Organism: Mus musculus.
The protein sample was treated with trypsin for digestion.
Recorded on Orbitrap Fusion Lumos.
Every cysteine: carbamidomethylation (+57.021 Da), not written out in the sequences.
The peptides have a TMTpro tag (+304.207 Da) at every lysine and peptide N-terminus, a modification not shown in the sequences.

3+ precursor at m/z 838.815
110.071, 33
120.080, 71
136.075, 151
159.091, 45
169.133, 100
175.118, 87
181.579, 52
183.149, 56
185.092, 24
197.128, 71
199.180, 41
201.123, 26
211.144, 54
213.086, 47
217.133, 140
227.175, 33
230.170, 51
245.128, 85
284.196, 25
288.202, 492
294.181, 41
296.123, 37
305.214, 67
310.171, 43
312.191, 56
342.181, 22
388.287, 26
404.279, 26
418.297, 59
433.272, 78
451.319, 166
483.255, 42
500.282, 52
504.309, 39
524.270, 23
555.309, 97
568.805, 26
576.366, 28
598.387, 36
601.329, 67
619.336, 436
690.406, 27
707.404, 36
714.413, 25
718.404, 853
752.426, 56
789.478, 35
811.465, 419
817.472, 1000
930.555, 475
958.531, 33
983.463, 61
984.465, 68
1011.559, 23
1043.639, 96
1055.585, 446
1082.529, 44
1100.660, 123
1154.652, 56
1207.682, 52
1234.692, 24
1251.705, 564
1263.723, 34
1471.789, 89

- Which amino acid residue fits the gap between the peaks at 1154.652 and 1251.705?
  gap=97.053; residue=proline (P); residue mass=97.053

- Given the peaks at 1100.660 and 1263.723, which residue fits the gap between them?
  The step is 163.063; tyrosine (Y) has residue mass 163.063 and matches it.

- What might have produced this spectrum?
  QADVVLLGYPVPFPLTPDIR
Confidence: confident, 99%

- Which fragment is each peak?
  b5 (817.472), b4 (718.404), y11 (1251.705), y2 (288.202), b6 (930.555), y9 (1055.585), b3 (619.336), y7 (811.465), imm(Y) (136.075), int. PF-28 (217.133), b8 (1100.660), int. PV-28 (169.133), b7 (1043.639), y13 (1471.789), y1 (175.118), int. PF (245.128), b1 (433.272), int. PV (197.128), imm(F) (120.080), cleaved tag (305.214), y5 (601.329), y10 (1154.652), int. PLT (312.191), int. PL-28 (183.149), int. PL (211.144), y4 (500.282), int. PD (213.086), y4-17 (483.255), int. PVP (294.181), int. LL-28 (199.180), b2 (504.309), a5 (789.478), b9 (1263.723), y8 (958.531), int. LL (227.175), a4 (690.406), int. LLG (284.196), y6 (714.413), int. PD-28 (185.092), int. PLTPD (524.270), int. PFP (342.181)